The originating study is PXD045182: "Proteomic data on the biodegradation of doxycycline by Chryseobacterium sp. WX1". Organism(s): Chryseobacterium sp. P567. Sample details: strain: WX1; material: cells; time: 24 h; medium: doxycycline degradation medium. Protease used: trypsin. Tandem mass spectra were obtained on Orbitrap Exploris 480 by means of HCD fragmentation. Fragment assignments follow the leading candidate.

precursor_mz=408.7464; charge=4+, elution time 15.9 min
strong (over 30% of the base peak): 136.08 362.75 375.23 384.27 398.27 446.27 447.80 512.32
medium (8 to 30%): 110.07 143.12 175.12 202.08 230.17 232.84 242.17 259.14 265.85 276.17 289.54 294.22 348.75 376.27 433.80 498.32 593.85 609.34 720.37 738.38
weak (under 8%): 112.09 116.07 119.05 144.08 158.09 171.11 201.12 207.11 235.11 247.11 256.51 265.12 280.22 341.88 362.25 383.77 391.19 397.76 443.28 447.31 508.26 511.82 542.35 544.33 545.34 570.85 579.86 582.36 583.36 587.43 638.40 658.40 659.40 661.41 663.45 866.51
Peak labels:
mz,ion
175.12,y1 +R
276.17,y2 +T
375.23,y3 +V
446.27,y4 +A
609.34,y5 +Y
738.38,y6 +E
587.43,b1 +(tmt)-K(tmt)
294.22,b1++
362.75,b2++ +H
242.17,b2+++
398.27,b3++ +A
265.85,b3+++
447.80,b4++ +V
512.32,b5++ +E
341.88,b5+++
593.85,b6++ +Y
158.09,y1-NH3
259.14,y2-NH3
720.37,y6-H2O
143.12,internal-AV-CO
171.11,internal-AV
201.12,internal-VT
207.11,internal-YA-CO
235.11,internal-YA
110.07,Imm-H
112.09,Imm-R-NH3
136.08,Imm-Y
230.17,cleaved tag
Potential peptides:
  (tmt)-K(tmt)HAVEYAVTR | 99%
Mods: a TMT 6/10/11-plex tag on the N-terminus and a TMT 6/10/11-plex tag on K1
Formula: C68[13C]8H124N18[15N]2O19
Precursor mass error: +0.3 ppm
Bonds covered: 9 of 9
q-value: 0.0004
Observed mass: 1630.956 Da
Specificity: one end was not made by the enzyme
Residues whose order the peaks leave open: none